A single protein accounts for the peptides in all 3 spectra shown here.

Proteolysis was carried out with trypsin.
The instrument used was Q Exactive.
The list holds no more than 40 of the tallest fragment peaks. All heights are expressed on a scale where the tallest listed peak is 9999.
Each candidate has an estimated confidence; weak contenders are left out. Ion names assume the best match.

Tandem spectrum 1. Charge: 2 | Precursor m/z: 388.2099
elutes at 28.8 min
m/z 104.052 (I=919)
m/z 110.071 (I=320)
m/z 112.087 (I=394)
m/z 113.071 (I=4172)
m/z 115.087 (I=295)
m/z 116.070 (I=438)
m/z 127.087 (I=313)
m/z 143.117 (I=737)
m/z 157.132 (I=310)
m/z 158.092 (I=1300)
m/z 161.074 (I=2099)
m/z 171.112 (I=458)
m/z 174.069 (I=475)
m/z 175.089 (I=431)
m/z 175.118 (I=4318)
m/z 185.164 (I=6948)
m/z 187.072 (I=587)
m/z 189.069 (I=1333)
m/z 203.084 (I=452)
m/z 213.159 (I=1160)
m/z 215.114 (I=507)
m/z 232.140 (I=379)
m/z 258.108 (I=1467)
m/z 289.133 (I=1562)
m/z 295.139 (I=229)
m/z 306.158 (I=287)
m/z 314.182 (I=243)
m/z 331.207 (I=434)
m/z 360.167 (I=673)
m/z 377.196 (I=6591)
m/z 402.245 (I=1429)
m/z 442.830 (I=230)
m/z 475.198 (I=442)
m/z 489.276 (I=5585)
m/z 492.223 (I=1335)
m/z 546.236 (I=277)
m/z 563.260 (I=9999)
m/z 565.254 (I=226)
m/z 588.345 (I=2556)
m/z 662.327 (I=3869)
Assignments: 175.118 is y1; 306.158 is y2; 377.196 is y3; 492.223 is y4; 563.260 is y5; 662.327 is y6; 213.159 is b2; 158.092 is y1-NH3; 289.133 is y2-NH3; 360.167 is y3-NH3; 475.198 is y4-NH3; 546.236 is y5-NH3; 185.164 is a2; 143.117 is VA-CO internal; 171.112 is VA internal; 175.089 is AM-CO internal; 187.072 is AD internal; 203.084 is AM internal; 258.108 is ADA internal; 104.052 is imm. M; 112.087 is imm. R-NH3
Possible peptides:
1. IVADAMR (firm)
Likely interfering peptide: GMVSAVGR, charge 2, m/z 388.71; its peaks: 189.069 is b2; 232.140 is y2; 331.207 is y3; 402.245 is y4; 489.276 is y5; 588.345 is y6

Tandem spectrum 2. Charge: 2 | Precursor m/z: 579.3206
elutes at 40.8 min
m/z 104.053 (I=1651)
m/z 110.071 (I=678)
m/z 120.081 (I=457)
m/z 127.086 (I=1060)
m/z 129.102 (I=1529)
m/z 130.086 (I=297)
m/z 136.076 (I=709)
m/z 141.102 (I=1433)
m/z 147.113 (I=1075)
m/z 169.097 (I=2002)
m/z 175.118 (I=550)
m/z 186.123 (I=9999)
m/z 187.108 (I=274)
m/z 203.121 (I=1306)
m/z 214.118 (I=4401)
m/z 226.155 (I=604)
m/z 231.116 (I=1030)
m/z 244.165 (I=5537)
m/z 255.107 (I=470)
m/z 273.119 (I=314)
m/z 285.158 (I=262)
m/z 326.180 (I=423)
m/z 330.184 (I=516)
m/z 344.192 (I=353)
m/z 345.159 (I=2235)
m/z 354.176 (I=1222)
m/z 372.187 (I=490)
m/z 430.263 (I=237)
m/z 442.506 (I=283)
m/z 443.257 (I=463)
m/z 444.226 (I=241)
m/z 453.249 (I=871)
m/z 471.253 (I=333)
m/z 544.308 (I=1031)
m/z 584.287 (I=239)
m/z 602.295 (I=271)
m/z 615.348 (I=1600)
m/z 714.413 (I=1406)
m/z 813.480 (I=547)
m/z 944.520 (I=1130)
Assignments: 147.113 is y1; 244.165 is y2; 430.263 is y4; 544.308 is y6; 615.348 is y7; 714.413 is y8; 813.480 is y9; 944.520 is y10; 214.118 is b2; 345.159 is b3; 444.226 is b4; 129.102 is y1-H2O; 130.086 is y1-NH3; 226.155 is y2-H2O; 186.123 is a2; 169.097 is SV-H2O internal; 187.108 is SV internal; 203.121 is VM-CO internal; 231.116 is VM internal; 273.119 is AGGS internal; 330.184 is VMV internal; 104.053 is imm. M
Possible peptides:
1. NVMVVAGGSVPK (firm)

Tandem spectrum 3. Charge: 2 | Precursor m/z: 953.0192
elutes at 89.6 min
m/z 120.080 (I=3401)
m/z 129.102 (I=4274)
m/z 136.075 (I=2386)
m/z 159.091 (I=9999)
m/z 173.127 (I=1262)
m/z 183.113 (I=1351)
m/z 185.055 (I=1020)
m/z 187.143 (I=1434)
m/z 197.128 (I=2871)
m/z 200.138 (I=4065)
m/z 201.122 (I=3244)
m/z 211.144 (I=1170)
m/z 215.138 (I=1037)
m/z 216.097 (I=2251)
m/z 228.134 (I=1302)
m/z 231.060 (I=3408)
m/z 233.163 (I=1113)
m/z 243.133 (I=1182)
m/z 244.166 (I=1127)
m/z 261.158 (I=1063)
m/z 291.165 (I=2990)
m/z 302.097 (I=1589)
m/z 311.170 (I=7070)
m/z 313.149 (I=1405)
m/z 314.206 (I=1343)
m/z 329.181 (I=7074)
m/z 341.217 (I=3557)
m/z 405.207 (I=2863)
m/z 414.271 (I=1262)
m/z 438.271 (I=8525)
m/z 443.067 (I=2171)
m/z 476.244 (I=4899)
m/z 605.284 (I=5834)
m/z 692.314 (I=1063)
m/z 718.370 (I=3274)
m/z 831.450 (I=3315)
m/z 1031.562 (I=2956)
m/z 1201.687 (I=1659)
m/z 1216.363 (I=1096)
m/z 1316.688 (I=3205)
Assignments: 291.165 is y3; 405.207 is y4; 476.244 is y5; 605.284 is y6; 718.370 is y7; 831.450 is y8; 1031.562 is y10; 1201.687 is y12; 1316.688 is y13; 215.138 is b2; 329.181 is b3; 129.102 is y1-H2O; 197.128 is b2-H2O; 311.170 is b3-H2O; 187.143 is a2; 173.127 is LS-CO internal; 183.113 is LS-H2O internal; 200.138 is NL-CO internal; 201.122 is LS internal; 216.097 is TN internal; 228.134 is NL internal; 233.163 is LF-CO internal; 243.133 is IE internal; 261.158 is LF internal; 314.206 is LSL internal; 120.080 is imm. F
Possible peptides:
1. LTNLFDGLSLLIEANSGK (firm)

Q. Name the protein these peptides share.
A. DUF5940 domain-containing protein (HMPREF9195_01244, A0AA87TGM3, Treponema medium).

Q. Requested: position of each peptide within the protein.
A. NVMVVAGGSVPK (279-290), LTNLFDGLSLLIEANSGK (463-480), IVADAMR (497-503).

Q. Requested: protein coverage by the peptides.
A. 37 of 516 amino acid residues (7%).